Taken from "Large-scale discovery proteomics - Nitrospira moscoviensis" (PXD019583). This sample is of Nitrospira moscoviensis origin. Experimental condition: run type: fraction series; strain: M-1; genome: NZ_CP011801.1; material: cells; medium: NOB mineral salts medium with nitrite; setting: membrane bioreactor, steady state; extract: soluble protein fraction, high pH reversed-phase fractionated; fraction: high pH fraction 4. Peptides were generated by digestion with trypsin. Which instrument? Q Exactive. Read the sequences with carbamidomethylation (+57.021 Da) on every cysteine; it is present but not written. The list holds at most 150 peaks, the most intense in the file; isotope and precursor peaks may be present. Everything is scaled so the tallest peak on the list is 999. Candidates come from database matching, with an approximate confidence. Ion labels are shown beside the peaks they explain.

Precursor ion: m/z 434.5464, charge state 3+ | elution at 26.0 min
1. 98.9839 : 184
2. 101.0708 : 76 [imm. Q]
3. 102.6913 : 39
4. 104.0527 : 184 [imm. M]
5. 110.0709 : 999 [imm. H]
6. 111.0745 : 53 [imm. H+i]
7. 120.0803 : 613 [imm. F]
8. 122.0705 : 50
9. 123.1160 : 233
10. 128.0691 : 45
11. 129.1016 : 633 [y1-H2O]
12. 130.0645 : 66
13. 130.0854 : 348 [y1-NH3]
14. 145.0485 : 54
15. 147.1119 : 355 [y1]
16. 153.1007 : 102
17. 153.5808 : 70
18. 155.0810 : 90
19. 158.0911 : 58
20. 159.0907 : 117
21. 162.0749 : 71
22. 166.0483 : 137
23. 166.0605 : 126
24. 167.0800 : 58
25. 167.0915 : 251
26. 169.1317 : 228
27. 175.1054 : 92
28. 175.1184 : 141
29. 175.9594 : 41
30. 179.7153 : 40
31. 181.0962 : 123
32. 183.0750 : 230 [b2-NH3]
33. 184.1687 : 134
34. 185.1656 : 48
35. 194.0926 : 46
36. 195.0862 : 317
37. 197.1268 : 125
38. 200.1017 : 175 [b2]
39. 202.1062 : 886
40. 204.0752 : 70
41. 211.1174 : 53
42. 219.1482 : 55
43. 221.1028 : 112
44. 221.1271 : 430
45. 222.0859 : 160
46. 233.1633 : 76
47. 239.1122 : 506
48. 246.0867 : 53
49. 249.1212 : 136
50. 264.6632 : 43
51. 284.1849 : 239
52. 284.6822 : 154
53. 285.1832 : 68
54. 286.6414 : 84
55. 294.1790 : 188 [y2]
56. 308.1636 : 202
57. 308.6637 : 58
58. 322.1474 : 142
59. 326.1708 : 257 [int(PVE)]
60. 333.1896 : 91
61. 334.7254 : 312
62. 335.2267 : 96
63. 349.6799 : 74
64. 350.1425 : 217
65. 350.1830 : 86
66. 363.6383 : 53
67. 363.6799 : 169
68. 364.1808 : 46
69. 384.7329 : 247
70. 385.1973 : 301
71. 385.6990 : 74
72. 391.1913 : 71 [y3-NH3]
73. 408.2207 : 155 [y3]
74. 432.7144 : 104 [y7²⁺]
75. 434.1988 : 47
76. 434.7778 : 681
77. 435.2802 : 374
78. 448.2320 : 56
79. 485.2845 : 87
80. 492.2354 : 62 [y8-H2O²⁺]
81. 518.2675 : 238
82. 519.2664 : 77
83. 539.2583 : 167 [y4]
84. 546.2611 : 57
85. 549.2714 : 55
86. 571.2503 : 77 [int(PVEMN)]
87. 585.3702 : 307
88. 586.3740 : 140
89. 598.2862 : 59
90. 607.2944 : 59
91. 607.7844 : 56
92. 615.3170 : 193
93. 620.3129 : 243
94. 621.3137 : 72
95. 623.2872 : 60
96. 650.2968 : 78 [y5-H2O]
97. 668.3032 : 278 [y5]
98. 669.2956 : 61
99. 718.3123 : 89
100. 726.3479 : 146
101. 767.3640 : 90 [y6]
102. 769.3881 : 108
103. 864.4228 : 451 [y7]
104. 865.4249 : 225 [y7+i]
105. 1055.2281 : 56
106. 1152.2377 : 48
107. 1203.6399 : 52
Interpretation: AQTHPVEMNFK, probability 99%
Modified residues: none
Precursor mass error: -4.6 ppm
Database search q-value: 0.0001
Protein: Glucose-6-phosphate 1-dehydrogenase (zwf1, A0A0K2GB65)
Order not fixed by the main ion series: A1-Q2, T3-H4